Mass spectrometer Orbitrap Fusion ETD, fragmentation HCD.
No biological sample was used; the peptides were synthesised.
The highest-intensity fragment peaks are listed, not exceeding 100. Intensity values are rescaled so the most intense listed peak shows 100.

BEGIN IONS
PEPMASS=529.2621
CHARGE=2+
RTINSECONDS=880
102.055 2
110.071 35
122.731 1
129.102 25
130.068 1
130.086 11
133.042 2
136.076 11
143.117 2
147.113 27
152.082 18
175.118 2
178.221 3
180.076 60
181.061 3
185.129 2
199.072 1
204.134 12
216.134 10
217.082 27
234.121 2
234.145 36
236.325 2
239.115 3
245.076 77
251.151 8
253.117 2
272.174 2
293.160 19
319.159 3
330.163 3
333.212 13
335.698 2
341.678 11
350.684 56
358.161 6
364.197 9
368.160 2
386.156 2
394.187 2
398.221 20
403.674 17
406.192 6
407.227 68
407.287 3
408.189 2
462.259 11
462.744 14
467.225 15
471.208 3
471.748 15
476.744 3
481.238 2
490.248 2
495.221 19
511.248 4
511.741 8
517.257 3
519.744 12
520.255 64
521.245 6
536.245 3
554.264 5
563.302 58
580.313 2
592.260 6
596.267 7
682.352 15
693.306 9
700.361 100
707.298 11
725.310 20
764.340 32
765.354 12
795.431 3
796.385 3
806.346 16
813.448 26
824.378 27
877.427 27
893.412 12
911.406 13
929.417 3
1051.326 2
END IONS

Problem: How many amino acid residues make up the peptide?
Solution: Length: 9 residues.

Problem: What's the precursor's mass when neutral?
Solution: In daltons, 1056.510, from (m/z − 1.00728) × 2.

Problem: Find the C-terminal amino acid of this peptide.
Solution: Lysine, i.e. K.

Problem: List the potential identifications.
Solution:
- DEIHTEVSK - 99%

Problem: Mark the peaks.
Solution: 102.055 immonium E, 110.071 immonium H, 129.102 y1-H2O, 130.086 y1-NH3, 147.113 y1, 216.134 y2-H2O, 217.082 a2, 234.145 y2, 239.115 internal-HT, 245.076 b2, 251.151 internal-IH, 330.163 a3, 333.212 y3, 341.678 y6-H2O^2, 350.684 y6^2, 358.161 b3, 368.160 internal-HTE, 398.221 y7-H2O^2, 407.227 y7^2, 462.259 y4, 462.744 y8-H2O^2, 467.225 a4, 471.748 y8^2, 481.238 internal-EIHT, 495.221 b4, 520.255 p-H2O^2, 563.302 y5, 596.267 b5, 682.352 y6-H2O, 700.361 y6, 707.298 b6-H2O, 725.310 b6, 795.431 y7-H2O, 796.385 a7, 813.448 y7, 824.378 b7, 911.406 b8

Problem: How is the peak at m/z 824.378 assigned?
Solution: At m/z 824.378 the ion is b7, which denotes the first 7 residues (DEIHTEV), charge 1+.

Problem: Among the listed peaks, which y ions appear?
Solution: y1, y2, y3, y4, y5, y6, y7 and y8.

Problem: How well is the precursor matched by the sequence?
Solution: theoretical_mz=529.2617; error=+0.8 ppm.

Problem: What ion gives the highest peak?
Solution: The m/z 700.361 peak is y6, meaning the last 6 residues (HTEVSK), charge 1+.